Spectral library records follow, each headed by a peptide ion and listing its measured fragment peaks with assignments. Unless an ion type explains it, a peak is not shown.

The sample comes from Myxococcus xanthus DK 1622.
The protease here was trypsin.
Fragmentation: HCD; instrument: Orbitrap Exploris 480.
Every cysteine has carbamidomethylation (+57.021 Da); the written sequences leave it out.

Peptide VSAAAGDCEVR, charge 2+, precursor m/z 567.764
x 301.151 | I 213 | id internal-SAAA; x 563.264 | I 278 | id y4; x 678.298 | I 223 | id y5; x 735.312 | I 780 | id y6;
x 806.340 | I 999 | id y7; x 877.388 | I 556 | id y8; x 948.423 | I 402 | id y9; x 1035.466 | I 319 | id y10
P(correct): 0.99

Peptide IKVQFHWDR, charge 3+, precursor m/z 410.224
x 290.146 | I 98 | id y2; x 307.141 | I 172 | id y4++; x 372.530 | I 152 | id y8+++; x 380.680 | I 147 | id y5++;
x 435.703 | I 194 | id y6-H2O++; x 444.711 | I 86 | id y6++; x 476.224 | I 391 | id y3; x 494.241 | I 770 | id y7++;
x 549.776 | I 146 | id y8-NH3++; x 558.290 | I 999 | id y8++; x 613.280 | I 326 | id y4; x 760.352 | I 577 | id y5;
x 871.391 | I 73 | id y6-NH3; x 888.411 | I 266 | id y6; x 987.484 | I 121 | id y7
P(correct): 0.99

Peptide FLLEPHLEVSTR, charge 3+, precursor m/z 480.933
x 261.160 | I 294 | id b2; x 363.197 | I 44 | id y3; x 421.230 | I 314 | id y7++; x 460.750 | I 60 | id y8-H2O++;
x 462.269 | I 73 | id y4; x 469.756 | I 999 | id y8++; x 525.272 | I 167 | id y9-H2O++; x 534.279 | I 39 | id y9++;
x 590.819 | I 195 | id y10++; x 591.315 | I 284 | id y5; x 647.359 | I 92 | id y11++; x 704.393 | I 321 | id y6;
x 841.458 | I 75 | id y7; x 938.503 | I 200 | id y8
P(correct): 0.99